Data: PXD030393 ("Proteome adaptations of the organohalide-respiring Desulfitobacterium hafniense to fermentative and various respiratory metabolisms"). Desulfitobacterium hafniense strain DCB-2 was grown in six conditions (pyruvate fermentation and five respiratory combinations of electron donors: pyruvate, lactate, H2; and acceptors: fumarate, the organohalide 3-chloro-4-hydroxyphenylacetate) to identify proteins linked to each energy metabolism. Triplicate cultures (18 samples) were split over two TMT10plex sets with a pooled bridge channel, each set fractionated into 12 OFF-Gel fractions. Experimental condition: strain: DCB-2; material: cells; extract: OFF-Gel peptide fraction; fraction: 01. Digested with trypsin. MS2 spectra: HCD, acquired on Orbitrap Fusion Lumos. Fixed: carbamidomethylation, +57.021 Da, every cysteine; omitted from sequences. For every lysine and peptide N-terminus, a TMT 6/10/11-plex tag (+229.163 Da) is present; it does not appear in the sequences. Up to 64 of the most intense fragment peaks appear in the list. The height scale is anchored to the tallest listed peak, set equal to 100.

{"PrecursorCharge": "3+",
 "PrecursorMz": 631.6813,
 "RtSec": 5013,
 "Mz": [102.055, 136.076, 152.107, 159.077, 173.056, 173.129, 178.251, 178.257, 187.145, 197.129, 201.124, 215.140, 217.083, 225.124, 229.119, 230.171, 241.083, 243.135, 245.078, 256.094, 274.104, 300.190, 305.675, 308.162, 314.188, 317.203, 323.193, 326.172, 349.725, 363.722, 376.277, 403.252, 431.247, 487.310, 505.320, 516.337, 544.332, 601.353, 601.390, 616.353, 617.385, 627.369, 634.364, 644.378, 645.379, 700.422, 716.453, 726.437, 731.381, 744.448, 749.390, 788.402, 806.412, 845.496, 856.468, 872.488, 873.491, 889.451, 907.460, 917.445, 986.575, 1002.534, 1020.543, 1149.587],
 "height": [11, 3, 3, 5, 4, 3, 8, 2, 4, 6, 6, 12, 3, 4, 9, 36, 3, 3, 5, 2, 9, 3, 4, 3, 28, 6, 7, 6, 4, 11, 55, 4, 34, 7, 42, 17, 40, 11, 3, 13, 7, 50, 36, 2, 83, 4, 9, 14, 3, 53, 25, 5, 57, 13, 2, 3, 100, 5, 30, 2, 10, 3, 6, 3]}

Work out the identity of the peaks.
  102.055 imm(E)
  159.077 internal TG
  173.056 internal GD
  173.129 internal TV-CO
  187.145 internal LT-CO
  197.129 internal LT-H2O
  201.124 internal TV
  215.140 internal LT
  217.083 internal DE-CO
  225.124 internal EL-H2O
  229.119 internal VE
  230.171 cleaved tag
  243.135 internal EL
  245.078 internal DE
  256.094 internal TGD-H2O
  274.104 internal TGD
  317.203 b1+
  376.277 y1+
  403.252 a2+
  431.247 b2+
  487.310 y2-H2O+
  505.320 y2+
  516.337 a3+
  544.332 b3+
  616.353 y3-H2O+
  617.385 a4+
  627.369 b4-H2O+
  634.364 y3+
  645.379 b4+
  716.453 a5+
  726.437 b5-H2O+
  731.381 y4-H2O+
  744.448 b5+
  749.390 y4+
  788.402 y5-H2O+
  806.412 y5+
  845.496 a6+
  856.468 b6-NH3+
  873.491 b6+
  889.451 y6-H2O+
  907.460 y6+
  986.575 b7+
  1002.534 y7-H2O+
  1020.543 y7+
  1149.587 y8+

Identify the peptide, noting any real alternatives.
SNLTVELTGDEEK
Confidence: 99%

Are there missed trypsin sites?
No, none.